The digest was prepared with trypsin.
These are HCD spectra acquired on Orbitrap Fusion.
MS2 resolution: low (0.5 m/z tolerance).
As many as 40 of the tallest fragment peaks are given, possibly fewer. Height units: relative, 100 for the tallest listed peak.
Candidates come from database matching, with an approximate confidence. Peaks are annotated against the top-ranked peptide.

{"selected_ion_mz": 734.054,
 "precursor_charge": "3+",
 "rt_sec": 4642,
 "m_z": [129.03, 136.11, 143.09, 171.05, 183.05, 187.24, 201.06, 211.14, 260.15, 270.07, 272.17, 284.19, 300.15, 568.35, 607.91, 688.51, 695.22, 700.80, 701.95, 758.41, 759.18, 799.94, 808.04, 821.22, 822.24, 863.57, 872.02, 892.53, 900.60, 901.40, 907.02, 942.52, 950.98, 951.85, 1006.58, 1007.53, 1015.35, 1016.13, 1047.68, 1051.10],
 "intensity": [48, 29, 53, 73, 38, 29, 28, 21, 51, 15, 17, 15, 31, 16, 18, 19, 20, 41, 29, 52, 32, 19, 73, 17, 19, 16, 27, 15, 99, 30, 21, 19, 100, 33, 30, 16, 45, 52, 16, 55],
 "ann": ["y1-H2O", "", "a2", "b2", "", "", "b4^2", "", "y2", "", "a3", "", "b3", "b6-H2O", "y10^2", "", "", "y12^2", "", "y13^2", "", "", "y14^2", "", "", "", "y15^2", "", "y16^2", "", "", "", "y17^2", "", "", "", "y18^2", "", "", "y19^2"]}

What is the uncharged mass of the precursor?
The neutral mass is 2199.140 Da, from (m/z − 1.00728) × 3.

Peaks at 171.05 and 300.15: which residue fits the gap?
Observed difference: 129.10. Matching residue: glutamate (E). Residue mass: 129.04.

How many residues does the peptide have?
It has 20 residues.

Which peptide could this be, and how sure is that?
VAETGQVDGELIRSLEQDLK [0.99]